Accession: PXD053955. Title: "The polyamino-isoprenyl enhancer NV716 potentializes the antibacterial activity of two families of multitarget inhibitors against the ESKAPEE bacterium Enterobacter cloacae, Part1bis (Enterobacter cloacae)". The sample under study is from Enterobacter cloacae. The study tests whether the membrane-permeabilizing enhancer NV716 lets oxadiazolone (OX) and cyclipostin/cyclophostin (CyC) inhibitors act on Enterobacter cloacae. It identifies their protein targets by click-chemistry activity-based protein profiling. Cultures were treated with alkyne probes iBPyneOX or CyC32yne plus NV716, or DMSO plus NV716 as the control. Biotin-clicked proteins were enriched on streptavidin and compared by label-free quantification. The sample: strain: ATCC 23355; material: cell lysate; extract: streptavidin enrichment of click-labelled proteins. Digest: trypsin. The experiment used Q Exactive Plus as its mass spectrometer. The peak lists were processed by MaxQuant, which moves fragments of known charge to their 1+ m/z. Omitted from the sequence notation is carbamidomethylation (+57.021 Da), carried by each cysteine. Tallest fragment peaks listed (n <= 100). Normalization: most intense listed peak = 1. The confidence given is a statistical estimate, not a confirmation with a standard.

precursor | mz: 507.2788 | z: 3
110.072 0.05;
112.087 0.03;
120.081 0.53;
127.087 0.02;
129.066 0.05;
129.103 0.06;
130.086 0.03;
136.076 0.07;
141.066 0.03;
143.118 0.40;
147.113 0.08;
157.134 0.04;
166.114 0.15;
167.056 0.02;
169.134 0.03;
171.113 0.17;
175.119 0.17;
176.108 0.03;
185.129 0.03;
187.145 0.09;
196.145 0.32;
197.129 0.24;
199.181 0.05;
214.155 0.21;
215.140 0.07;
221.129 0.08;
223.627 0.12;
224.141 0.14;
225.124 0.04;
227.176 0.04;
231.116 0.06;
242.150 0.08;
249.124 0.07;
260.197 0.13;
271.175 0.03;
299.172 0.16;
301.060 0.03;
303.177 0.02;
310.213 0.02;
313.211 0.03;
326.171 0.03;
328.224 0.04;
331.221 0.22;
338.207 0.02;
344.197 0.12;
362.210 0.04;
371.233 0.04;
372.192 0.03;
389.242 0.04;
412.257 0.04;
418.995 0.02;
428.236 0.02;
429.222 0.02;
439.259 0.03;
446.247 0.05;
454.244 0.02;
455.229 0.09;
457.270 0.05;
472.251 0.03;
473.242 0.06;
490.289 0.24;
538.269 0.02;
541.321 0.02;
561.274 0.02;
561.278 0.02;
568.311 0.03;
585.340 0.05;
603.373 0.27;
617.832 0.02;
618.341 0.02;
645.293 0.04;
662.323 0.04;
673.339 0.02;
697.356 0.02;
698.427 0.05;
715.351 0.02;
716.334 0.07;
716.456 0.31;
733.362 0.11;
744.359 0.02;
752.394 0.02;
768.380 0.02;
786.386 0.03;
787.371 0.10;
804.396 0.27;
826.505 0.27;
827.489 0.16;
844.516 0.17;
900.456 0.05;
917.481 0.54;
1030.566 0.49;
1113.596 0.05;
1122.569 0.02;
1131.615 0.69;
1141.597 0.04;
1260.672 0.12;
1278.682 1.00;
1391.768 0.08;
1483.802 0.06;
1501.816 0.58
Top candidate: QLFTLLAATDDRR [99%]
Error: -0.6 ppm | Share of listed intensity explained: 60% | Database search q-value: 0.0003 | From protein: 2,3-dehydroadipyl-CoA hydratase (HWQ14_17020, A0A7H8UH29) | Location: 226-238 | Organism: Enterobacter cloacae | Residues whose order the peaks leave open: none
Ion assignments: 175.119 [y1] | 331.221 [y2] | 166.114 [y2++] | 446.247 [y3] | 223.627 [y3++] | 561.274 [y4] | 662.323 [y5] | 733.362 [y6] | 804.396 [y7] | 917.481 [y8] | 1030.566 [y9] | 1131.615 [y10] | 1278.682 [y11] | 1391.768 [y12] | 242.150 [b2] | 313.211 [y2-H2O] | 428.236 [y3-H2O] | 429.222 [y3-NH3] | 645.293 [y5-NH3] | 715.351 [y6-H2O] | 716.334 [y6-NH3] | 786.386 [y7-H2O] | 787.371 [y7-NH3] | 900.456 [y8-NH3] | 1113.596 [y10-H2O] | 1260.672 [y11-H2O] | 224.141 [b2-H2O] | 225.124 [b2-NH3] | 372.192 [b3-NH3] | 472.251 [b4-H2O] | 473.242 [b4-NH3] | 585.340 [b5-H2O] | 698.427 [b6-H2O] | 214.155 [a2] | 157.134 [internal LA-CO] | 185.129 [internal LA] | 187.145 [internal TL-CO] | 197.129 [internal TL-H2O] | 199.181 [internal LL-CO] | 215.140 [internal TL] | 221.129 [internal FT-CO] | 227.176 [internal LL] | 249.124 [internal FT] | 310.213 [internal TLL-H2O] | 328.224 [internal TLL] | 344.197 [internal LFT-H2O] | 362.210 [internal LFT] | 112.087 [imm. R-NH3] | 120.081 [imm. F]